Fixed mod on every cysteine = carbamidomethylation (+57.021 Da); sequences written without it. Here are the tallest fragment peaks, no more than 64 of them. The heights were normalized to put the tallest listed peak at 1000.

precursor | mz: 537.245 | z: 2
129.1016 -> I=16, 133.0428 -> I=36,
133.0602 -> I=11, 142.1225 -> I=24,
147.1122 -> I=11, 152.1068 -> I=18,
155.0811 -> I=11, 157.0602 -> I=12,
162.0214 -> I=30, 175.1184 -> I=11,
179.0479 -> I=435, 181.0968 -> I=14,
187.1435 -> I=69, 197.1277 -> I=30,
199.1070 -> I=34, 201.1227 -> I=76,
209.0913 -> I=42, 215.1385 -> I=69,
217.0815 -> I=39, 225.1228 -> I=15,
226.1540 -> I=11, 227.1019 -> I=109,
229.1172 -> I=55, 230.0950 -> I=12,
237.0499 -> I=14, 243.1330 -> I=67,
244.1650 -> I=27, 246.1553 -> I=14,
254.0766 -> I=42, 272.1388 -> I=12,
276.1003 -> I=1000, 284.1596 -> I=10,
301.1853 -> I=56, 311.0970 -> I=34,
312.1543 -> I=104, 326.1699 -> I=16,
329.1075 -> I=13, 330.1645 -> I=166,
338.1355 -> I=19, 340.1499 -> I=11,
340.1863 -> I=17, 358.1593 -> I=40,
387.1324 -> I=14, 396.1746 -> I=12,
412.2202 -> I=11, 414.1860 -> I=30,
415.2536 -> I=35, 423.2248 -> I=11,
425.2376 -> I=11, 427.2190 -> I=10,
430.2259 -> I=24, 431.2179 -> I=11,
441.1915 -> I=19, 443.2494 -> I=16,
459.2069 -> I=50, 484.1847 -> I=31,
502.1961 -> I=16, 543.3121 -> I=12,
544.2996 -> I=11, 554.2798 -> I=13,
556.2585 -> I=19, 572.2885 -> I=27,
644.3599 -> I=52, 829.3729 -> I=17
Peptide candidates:
#1 LTDLEPEPC 99%
PTMs: only the fixed ones
Molecular formula: C45H72N10O18S
Theoretical neutral mass: 1072.4747 Da
Precursor neutral mass: 1072.475 Da
Termini: one end was not made by the enzyme
Residues whose order the peaks leave open: L1-T2, P6-E7
Explained peaks:
  133.0428 Imm-C(cam)
  179.0479 y(1)
  187.1435 a(2)
  197.1277 b(2)-H2O
  199.1070 int EP-CO
  201.1227 int DL-CO
  209.0913 int EP-H2O
  215.1385 b(2)
  217.0815 int TD
  225.1228 int LE-H2O
  227.1019 int EP
  229.1172 int DL
  243.1330 int LE
  276.1003 y(2)
  312.1543 b(3)-H2O
  330.1645 b(3)
  340.1499 int DLE-H2O
  340.1863 int LEP
  358.1593 int DLE
  387.1324 y(3)-H2O
  415.2536 a(4)
  425.2376 b(4)-H2O
  443.2494 b(4)
  459.2069 int TDLE
  484.1847 y(4)-H2O
  502.1961 y(4)
  544.2996 a(5)
  554.2798 b(5)-H2O
  572.2885 b(5)

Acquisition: organism=Arabidopsis thaliana. Sample conditions: material: recombinant GST-RCD1 protein; treatment: in vitro kinase assay with GST-PPK3; extract: TiO2 phosphopeptide enrichment. Peptides were produced with trypsin as the protease. Fragmentation by HCD; spectra measured on Q Exactive HF.